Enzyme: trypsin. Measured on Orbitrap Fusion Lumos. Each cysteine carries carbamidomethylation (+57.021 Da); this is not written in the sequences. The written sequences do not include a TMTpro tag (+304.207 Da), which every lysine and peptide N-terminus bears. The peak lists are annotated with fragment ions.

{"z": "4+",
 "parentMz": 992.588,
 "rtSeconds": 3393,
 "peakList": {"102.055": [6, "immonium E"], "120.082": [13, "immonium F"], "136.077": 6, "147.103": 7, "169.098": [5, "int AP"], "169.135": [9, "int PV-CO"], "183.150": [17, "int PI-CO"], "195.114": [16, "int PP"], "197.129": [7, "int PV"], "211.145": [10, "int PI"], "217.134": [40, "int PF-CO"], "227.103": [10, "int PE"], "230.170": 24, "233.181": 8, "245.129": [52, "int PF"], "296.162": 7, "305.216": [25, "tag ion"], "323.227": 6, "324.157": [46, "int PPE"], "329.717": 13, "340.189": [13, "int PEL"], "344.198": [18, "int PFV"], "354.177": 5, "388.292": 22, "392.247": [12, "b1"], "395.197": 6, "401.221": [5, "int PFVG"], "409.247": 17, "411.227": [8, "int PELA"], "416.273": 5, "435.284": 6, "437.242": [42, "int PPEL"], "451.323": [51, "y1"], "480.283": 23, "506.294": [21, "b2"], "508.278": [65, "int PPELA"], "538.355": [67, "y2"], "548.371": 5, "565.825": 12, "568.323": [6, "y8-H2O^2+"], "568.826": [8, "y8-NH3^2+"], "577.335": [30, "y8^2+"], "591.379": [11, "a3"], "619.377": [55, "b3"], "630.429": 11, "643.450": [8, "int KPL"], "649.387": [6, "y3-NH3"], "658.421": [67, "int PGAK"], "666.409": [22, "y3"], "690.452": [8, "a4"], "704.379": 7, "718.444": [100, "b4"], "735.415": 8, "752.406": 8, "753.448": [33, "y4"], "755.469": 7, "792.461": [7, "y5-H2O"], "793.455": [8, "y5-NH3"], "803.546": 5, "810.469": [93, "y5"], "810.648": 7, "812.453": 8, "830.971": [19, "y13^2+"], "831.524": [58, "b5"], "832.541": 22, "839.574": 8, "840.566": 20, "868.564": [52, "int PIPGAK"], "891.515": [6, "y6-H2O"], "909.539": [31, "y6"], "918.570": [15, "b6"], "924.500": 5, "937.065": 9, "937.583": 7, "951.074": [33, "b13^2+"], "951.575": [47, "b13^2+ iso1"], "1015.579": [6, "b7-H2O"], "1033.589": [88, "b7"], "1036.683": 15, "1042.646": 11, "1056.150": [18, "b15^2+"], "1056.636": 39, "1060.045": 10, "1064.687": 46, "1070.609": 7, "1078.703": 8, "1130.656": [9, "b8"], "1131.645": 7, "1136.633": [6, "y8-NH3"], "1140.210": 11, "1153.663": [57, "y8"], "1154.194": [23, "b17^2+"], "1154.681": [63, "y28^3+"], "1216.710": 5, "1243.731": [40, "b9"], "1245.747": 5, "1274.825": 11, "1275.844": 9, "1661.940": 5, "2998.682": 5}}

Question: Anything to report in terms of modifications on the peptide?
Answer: None to report.

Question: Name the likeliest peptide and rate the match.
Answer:
#1 SNLVISDPIPGAKPLPVPPELAPFVGSQSK 0.99

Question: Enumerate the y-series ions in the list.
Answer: y1, y2, y3, y4, y5, y6, y8, y13 and y28.

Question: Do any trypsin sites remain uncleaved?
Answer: Count: 0.

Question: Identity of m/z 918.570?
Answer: The signal at m/z 918.570 is annotated b6: the first 6 residues (SNLVIS), charge 1+.